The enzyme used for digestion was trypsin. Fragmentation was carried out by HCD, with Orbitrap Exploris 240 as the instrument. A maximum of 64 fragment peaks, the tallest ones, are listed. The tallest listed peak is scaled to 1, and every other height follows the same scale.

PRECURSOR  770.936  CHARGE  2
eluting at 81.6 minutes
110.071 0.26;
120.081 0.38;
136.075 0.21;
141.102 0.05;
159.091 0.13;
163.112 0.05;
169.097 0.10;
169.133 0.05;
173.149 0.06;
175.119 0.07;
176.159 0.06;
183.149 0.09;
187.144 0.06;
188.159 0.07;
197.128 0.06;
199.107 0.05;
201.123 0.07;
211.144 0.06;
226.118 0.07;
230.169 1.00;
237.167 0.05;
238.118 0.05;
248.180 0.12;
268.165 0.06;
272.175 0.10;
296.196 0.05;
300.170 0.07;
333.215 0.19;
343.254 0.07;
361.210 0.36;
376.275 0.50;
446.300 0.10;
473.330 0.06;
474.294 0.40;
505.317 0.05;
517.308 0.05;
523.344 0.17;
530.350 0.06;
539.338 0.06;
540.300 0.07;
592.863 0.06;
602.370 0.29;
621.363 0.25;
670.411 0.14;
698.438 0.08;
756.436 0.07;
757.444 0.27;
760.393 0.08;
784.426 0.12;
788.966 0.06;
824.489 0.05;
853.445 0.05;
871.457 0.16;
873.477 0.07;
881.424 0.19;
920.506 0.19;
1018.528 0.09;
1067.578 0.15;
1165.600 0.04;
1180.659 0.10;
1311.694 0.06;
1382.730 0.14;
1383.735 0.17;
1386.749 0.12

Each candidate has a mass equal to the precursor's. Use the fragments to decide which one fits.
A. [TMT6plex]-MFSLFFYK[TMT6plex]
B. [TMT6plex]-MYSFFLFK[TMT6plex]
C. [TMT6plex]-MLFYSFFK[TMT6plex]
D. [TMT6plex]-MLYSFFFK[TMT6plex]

Answer: C, [TMT6plex]-MLFYSFFK[TMT6plex]. b and y ion matches: 6 for A, 6 for B, 14 for C and 10 for D.

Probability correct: 0.99
Fragment ions: [(230.17, "cleaved tag"), (376.28, "y(1)"), (474.29, "b(2)"), (120.08, "F immonium"), (361.21, "b(1)"), (757.44, "y(4)"), (621.36, "b(3)"), (136.08, "Y immonium"), (920.51, "y(5)"), (333.22, "a(1)"), (523.34, "y(2)"), (871.46, "b(5)"), (1067.58, "y(6)"), (670.41, "y(3)"), (784.43, "b(4)"), (1180.66, "y(7)"), (446.30, "a(2)"), (1018.53, "b(6)"), (756.44, "a(4)"), (853.45, "b(5)-H2O"), (1165.60, "b(7)")]